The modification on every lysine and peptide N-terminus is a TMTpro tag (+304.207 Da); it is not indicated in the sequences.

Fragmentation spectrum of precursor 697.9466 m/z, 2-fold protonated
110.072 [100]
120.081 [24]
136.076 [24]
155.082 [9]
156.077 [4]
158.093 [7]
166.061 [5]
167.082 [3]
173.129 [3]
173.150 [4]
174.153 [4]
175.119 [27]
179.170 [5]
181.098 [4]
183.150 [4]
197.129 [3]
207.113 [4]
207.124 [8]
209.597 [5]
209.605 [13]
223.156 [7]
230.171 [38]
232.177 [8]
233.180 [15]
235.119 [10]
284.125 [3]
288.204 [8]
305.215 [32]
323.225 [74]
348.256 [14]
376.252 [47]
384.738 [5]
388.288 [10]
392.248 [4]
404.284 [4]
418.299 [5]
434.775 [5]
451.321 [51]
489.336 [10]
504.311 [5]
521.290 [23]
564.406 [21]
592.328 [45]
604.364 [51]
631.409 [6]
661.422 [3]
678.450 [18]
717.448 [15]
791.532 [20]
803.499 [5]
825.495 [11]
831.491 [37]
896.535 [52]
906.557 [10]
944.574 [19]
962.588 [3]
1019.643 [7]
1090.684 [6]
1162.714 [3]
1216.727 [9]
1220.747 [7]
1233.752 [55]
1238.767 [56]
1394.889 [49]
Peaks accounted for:
mz,ion
451.321,y1 +K
564.406,y2 +I
678.450,y3 +N
791.532,y4 +I
906.557,y5 +D
1019.643,y6 +L
376.252,b1 +A
489.336,b2 +L
604.364,b3 +D
717.448,b4 +I
831.491,b5 +N
944.574,b6 +I
661.422,y3-NH3
348.256,a1
803.499,a5
1394.889,prec
305.215,cleaved tag
Candidates, best first:
- ALDINIK 0.60
- ALDLNLK 0.40

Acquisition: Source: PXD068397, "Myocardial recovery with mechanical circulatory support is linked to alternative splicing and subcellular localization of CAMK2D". Sample from Homo sapiens. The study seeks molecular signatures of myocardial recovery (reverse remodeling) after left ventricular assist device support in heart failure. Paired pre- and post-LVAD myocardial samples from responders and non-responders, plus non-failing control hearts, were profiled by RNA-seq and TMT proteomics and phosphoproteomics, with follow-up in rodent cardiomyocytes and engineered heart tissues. Proteolytic enzyme: trypsin. The mass spectrometer used for acquisition was Q Exactive HF-X. Peaks come from MaxQuant's processed lists, in which most multiply charged fragments are given as 1+.